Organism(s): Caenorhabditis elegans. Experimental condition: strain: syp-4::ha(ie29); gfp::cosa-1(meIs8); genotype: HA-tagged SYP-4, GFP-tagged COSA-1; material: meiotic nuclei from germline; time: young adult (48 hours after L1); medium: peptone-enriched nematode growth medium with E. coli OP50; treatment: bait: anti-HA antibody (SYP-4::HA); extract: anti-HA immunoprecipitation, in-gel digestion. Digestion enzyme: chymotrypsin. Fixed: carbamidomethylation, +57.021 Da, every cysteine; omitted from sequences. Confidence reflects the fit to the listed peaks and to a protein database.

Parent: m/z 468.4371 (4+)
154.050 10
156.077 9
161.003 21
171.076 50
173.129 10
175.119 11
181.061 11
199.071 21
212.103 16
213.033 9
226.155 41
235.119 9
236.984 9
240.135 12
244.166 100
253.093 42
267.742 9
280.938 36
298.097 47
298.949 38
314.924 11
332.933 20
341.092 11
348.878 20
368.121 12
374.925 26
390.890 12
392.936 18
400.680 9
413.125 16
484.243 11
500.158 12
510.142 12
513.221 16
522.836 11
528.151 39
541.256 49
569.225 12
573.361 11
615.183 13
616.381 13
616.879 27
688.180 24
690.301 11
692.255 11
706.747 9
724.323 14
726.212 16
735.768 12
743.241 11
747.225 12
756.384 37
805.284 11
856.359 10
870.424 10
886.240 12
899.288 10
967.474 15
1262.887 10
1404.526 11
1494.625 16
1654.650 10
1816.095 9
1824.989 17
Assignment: ESCDHDCPNSKCHPK
Probability correct: 99%
Mods: only the fixed ones
Elemental formula: C72H111N25O28S3
Backbone bonds with an ion: 8 of 14
Source protein: LDL receptor repeat-containing protein egg-1 (egg-1, Q09967)
Position in protein: 362-376
Taxon: Caenorhabditis elegans
Observed mass: 1869.719 Da
Cleavage: one end was not made by the enzyme
Residues the ladder does not order: E1-S2, H5-C7, S10-K11, C12-H13, P14-K15
Fragment annotation: 244.17 [y2 +PK], 541.26 [y4 +CH], 756.38 [y6 +SK], 870.42 [y7 +N], 967.47 [y8 +P], 484.24 [y8^2+], 690.30 [y11^2+ +HDC], 1494.63 [y12 +D], 1654.65 [y13 +C], 226.16 [y2-H2O], 199.07 [b2-H2O], 726.21 [b6-H2O], 886.24 [b7-H2O], 805.28 [b13-H2O^2+], 368.12 [DHD internal], 413.13 [CDH internal], 500.16 [SCDH internal], 513.22 [SKCH internal], 528.15 [CDHD internal], 724.32 [PNSKCH internal]